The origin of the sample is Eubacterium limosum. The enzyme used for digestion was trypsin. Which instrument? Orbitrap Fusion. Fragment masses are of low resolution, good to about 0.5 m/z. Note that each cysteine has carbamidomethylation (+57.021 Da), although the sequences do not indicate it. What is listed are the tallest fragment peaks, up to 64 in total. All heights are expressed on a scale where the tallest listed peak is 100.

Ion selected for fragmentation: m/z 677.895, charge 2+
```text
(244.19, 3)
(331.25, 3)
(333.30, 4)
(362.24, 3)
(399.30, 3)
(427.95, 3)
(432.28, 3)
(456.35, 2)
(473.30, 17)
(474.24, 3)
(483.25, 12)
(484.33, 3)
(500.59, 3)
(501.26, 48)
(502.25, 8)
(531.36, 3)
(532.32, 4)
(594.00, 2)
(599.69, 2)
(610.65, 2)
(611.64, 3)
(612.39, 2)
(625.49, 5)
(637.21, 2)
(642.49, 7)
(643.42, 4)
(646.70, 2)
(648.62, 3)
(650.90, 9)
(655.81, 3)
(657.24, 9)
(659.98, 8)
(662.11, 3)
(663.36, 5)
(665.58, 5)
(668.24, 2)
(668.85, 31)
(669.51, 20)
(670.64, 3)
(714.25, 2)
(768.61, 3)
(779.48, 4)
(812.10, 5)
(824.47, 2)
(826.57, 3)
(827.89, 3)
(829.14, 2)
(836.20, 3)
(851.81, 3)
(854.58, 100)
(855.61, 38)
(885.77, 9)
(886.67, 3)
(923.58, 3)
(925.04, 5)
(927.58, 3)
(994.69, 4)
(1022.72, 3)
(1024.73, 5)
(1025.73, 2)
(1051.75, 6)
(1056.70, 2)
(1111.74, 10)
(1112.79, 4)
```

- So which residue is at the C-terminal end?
  It is arginine (R).

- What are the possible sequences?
  * GWSGIPIIVVSAR	very strong

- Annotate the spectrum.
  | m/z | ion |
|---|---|
| 244.19 | b2+ |
| 331.25 | b3+ |
| 333.30 | y3+ |
| 432.28 | y4+ |
| 473.30 | a5+ |
| 483.25 | b5-H2O+ |
| 501.26 | b5+ |
| 502.25 | b5+ isotope |
| 531.36 | y5+ |
| 668.85 | p-H2O++ |
| 824.47 | b8+ |
| 854.58 | y8+ |
| 855.61 | y8+ isotope |
| 923.58 | b9+ |
| 994.69 | a10+ |
| 1022.72 | b10+ |
| 1024.73 | y10+ |
| 1025.73 | y10+ isotope |
| 1111.74 | y11+ |
| 1112.79 | y11+ isotope |

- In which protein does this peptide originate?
  Stage 0 sporulation protein A homolog (B2M23_14990, A0AAC9W3Y2), residues 72 to 84 (shared; other genes: 1).